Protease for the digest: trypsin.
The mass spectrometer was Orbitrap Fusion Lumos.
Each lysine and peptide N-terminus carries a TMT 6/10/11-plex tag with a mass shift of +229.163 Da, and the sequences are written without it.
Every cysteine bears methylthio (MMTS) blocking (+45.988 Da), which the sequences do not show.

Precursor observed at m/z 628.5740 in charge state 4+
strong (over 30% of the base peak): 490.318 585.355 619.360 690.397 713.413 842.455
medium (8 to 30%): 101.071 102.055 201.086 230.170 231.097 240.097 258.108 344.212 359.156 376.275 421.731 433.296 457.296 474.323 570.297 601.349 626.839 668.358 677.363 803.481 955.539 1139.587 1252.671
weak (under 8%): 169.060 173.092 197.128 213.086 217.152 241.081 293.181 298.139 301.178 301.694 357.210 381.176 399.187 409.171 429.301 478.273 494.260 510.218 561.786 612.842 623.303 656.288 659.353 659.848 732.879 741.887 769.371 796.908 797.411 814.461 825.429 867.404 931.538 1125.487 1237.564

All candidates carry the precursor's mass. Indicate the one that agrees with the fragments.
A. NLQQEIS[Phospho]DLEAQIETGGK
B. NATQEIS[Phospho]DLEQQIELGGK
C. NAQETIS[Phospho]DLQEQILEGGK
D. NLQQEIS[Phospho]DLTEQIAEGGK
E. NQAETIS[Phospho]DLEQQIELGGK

D, namely NLQQEIS[Phospho]DLTEQIAEGGK.

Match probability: 0.99
Fragment assignments: Imm-Q at 101.071; Imm-E at 102.055; AE-CO internal at 173.092; AE internal at 201.086; TE-H2O internal at 213.086; y2²⁺ at 217.152; tag ion at 230.170; TE internal at 231.097; QE-H2O internal at 240.097; QE internal at 258.108; y4-H2O²⁺ at 301.178; b1 at 344.212; TEQ internal at 359.156; y1 at 376.275; a2 at 429.301; y2 at 433.296; b2 at 457.296; y3 at 490.318; b3 at 585.355; y4-H2O at 601.349; y4 at 619.360; y5 at 690.397; b4 at 713.413; y6 at 803.481; a5 at 814.461; b5-NH3 at 825.429; b5 at 842.455; y7 at 931.538; b6 at 955.539; b8-H3PO4 at 1139.587; b8 at 1237.564; b9-H3PO4 at 1252.671